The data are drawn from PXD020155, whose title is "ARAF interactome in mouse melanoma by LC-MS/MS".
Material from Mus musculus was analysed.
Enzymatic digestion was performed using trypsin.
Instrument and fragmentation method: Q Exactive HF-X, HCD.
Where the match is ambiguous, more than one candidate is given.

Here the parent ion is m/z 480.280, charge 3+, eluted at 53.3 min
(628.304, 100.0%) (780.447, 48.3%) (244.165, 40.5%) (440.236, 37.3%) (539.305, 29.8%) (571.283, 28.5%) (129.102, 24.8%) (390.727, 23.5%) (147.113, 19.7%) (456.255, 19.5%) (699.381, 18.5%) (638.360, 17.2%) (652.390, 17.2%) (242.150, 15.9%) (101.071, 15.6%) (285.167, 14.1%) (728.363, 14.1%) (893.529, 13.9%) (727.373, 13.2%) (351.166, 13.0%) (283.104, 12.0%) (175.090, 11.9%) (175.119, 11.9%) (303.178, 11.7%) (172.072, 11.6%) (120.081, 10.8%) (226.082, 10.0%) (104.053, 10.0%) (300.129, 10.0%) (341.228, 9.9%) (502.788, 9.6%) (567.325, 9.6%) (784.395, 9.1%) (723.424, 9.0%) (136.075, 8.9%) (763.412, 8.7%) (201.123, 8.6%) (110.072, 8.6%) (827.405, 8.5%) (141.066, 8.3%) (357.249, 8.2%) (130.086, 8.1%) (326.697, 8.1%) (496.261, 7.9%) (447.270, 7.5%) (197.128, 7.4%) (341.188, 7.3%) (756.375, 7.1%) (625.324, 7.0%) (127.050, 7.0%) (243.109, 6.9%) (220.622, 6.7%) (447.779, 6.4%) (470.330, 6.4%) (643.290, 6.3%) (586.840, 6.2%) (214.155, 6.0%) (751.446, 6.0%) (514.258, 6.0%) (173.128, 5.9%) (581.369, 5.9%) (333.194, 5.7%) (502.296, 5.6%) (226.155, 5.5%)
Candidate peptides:
1. ADQKAVDLQILPK (secure, 99%)
PTMs: none; Chemical formula: C64H111N17O20; Calculated monoisotopic mass: 1437.8191 Da; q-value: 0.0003; From protein: Large ribosomal subunit protein eL6 (Rpl6, P47911); Position in protein: 256-268; Organism: Mus musculus; Observed mass: 1437.818 Da; Order not fixed by the main ion series: A1-A5, V6-D7, L8-Q9
Explained peaks: imm(Q) at 101.071; y1-H2O at 129.102; y1-NH3 at 130.086; y1 at 147.113; y2-H2O at 226.155; y2 at 244.165; y3 at 357.249; y4 at 470.330; b5-H2O at 496.261; b5 at 514.258; y5-NH3 at 581.369; b12-NH3(2+) at 638.360; b7 at 728.363
Looks chimeric with: RALDDGVGNQLGALVHQR/4 at m/z 480.51, with y1 at 175.119; y2 at 303.178; b3 at 341.228; y3 at 440.236; b4 at 456.255; y4 at 539.305; b5 at 571.283; b6 at 628.304; y5 at 652.390; y6 at 723.424; b7 at 727.373; y7 at 780.447; b8 at 784.395; y8 at 893.529